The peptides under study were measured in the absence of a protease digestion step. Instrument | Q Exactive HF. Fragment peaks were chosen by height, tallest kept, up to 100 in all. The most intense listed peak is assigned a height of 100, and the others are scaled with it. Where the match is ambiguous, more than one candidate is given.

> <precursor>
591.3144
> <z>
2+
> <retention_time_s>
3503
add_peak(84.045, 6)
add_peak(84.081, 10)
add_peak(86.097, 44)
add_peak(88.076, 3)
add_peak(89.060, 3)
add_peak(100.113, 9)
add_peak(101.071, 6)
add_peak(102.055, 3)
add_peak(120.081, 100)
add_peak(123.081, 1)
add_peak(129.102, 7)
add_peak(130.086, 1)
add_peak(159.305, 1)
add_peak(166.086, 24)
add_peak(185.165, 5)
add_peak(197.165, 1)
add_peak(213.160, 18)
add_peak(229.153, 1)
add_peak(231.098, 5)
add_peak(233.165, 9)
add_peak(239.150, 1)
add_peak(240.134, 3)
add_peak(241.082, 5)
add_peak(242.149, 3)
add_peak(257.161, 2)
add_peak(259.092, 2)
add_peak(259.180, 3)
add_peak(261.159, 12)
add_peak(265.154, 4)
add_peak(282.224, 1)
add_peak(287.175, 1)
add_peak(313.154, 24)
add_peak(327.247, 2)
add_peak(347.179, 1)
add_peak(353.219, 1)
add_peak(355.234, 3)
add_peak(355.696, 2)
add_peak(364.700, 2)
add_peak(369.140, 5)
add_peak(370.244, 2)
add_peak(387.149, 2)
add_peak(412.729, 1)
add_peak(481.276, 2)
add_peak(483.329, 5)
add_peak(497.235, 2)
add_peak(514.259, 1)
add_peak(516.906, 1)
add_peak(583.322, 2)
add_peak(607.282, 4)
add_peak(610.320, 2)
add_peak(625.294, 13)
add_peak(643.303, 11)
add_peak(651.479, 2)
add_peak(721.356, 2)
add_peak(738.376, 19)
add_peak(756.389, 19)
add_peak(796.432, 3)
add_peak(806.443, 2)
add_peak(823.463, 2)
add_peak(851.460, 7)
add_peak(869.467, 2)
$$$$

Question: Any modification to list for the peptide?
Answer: No.

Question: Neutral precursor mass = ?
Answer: The calculation (m/z − 1.00728) × 2 returns 1180.614 Da.

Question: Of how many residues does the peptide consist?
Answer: Residue count: 9.

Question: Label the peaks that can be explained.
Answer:
mz,ion
166.086,y(1)
313.154,y(2)
259.092,b(2)
387.149,b(3)
643.303,b(5)
756.389,b(6)
869.467,b(7)
241.082,b(2)-H2O
369.140,b(3)-H2O
497.235,b(4)-H2O
625.294,b(5)-H2O
738.376,b(6)-H2O
851.460,b(7)-H2O
102.055,a(1)
231.098,a(2)
233.165,LF-CO internal
242.149,QI internal
257.161,QK internal
261.159,LF internal
355.234,QIL internal
370.244,KQI internal
483.329,KQIL internal
514.259,EQKQ internal
84.045,immonium E-H2O
84.081,immonium K-NH3
86.097,immonium L/I
101.071,immonium Q
120.081,immonium F

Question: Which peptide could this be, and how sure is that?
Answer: {"EEQKQILFF": 0.99}

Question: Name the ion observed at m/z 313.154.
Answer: The signal at m/z 313.154 is annotated y(2): the last 2 residues (FF), charge 1+.